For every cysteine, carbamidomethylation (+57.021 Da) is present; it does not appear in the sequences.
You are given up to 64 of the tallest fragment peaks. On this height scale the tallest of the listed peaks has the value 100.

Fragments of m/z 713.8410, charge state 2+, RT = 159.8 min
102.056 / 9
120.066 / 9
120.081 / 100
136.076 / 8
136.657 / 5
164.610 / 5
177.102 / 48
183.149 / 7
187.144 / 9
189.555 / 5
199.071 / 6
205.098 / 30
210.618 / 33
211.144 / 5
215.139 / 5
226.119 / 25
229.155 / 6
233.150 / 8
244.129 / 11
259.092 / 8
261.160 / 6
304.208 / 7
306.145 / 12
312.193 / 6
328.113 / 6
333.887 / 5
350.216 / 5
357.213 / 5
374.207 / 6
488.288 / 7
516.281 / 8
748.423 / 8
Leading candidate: GFEESEPLTGFLT - 70%
Precursor neutral mass: 1425.667 Da
Interpreted peaks:
102.056 / 9 y1-H2O
120.066 / 9 y1
120.081 / 100 immonium F
136.076 / 8 ?
136.657 / 5 ?
164.610 / 5 ?
177.102 / 48 a2
183.149 / 7 int(PL-CO)
187.144 / 9 ?
189.555 / 5 ?
199.071 / 6 ?
205.098 / 30 b2
210.618 / 33 ?
211.144 / 5 int(PL)
215.139 / 5 y2-H2O
226.119 / 25 ?
229.155 / 6 ?
233.150 / 8 y2
244.129 / 11 ?
259.092 / 8 int(EE)
261.160 / 6 int(FL)
304.208 / 7 ?
306.145 / 12 a3
312.193 / 6 int(PLT)
328.113 / 6 ?
333.887 / 5 ?
350.216 / 5 ?
357.213 / 5 ?
374.207 / 6 ?
488.288 / 7 ?
516.281 / 8 int(PLTGF)
748.423 / 8 y7

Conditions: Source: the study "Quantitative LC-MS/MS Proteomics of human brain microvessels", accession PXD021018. The sample was obtained from Homo sapiens. Sample conditions: material: brain microvessels; extract: tryptic peptides (FASP). Proteolysis was carried out with trypsin. How were the spectra acquired? On Q Exactive HF, using HCD.